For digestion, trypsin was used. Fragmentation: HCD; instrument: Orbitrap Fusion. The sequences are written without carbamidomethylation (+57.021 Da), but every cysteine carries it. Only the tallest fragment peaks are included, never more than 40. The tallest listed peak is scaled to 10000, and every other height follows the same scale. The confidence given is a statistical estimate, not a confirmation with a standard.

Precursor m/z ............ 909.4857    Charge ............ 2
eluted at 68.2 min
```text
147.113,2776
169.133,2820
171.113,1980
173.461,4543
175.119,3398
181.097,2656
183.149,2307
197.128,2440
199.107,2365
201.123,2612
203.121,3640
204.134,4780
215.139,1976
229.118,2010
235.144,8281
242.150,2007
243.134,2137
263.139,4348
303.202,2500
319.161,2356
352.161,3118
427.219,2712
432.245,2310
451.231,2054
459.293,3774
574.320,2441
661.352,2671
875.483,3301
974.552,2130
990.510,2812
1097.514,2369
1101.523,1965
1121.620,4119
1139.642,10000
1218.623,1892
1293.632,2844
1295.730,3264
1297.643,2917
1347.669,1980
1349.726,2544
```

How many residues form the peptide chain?
It contains 18 residues.

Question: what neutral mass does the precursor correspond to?
1816.957 Da, i.e. (m/z − 1.00728) × 2.

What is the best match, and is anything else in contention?
GNPTVEVFVTLSN(+0.98)GVVGK (99%)

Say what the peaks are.
- 147.113: y1
- 204.134: y2
- 303.202: y3
- 459.293: y5
- 574.320: y6
- 661.352: y7
- 875.483: y9
- 974.552: y10
- 1121.620: y11
- 1349.726: y13
- 352.161: b4-H2O
- 451.231: b5-H2O
- 427.219: int. PTVE

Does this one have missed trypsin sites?
Missed sites: 0.

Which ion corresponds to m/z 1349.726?
The peak at m/z 1349.726 is y13: the last 13 residues (EVFVTLSNGVVGK), charge 1+.

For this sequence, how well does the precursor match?
The calculated m/z equals 909.4858; accordingly, the error equals -0.1 ppm.

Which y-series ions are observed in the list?
y1, y2, y3, y5, y6, y7, y9, y10, y11 and y13.